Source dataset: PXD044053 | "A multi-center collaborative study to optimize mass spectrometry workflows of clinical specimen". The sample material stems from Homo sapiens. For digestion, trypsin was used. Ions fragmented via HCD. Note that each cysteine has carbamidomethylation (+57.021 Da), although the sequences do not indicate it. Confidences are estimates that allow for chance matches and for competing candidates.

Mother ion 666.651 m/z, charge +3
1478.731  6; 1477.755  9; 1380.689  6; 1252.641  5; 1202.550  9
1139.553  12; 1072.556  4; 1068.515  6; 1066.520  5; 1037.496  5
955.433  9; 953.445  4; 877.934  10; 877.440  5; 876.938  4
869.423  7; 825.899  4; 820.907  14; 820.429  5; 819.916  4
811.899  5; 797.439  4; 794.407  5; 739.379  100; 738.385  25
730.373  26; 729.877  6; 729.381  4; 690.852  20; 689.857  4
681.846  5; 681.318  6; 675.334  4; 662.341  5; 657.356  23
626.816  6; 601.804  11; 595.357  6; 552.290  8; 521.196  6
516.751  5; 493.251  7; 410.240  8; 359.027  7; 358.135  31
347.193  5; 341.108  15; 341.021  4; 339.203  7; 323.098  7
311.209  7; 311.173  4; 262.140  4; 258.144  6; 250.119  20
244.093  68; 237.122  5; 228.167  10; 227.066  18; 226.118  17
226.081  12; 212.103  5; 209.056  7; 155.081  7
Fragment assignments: none made
Top hit: unassigned